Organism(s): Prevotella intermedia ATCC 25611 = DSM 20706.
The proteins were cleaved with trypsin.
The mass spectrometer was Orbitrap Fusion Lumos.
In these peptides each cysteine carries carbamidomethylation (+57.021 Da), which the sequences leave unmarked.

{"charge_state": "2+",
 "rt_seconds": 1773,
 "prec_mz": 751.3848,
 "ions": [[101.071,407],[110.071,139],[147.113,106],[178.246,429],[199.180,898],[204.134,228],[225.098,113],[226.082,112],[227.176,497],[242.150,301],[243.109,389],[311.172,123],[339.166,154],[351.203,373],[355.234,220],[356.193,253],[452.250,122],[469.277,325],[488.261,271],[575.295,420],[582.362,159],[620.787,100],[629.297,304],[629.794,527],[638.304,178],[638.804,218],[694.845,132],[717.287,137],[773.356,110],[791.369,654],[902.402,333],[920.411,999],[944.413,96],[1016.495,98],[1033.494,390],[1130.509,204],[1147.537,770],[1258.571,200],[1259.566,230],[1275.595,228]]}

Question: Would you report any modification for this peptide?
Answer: No, there is none to report.

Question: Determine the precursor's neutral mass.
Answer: With 1.00728 as the proton mass, (m/z − 1.00728) × 2 = 1500.755 Da.

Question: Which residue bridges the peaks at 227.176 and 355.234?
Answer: The peaks are 128.058 apart, matching glutamine (Q) with residue mass 128.059.

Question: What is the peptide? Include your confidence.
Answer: LLQNIESESHFGK
Confidence: 99%

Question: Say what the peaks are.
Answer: 101.071 is immonium Q, 110.071 is immonium H, 147.113 is y1, 199.180 is a2, 204.134 is y2, 225.098 is internal SH, 227.176 is b2, 242.150 is internal LQ, 243.109 is internal QN, 351.203 is y3, 355.234 is b3, 356.193 is internal LQN, 452.250 is b4-17, 469.277 is b4, 488.261 is y4, 575.295 is y5, 582.362 is b5, 629.297 is y11-18^2, 629.794 is y11-17^2, 638.304 is y11^2, 638.804 is y11^2 M+1, 694.845 is y12^2, 773.356 is y7-18, 791.369 is y7, 902.402 is y8-18, 920.411 is y8, 1033.494 is y9, 1130.509 is y10-17, 1147.537 is y10, 1258.571 is y11-17, 1259.566 is y11-17 M+1, 1275.595 is y11

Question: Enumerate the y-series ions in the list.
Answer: y1, y2, y3, y4, y5, y7, y8, y9, y10, y11 and y12.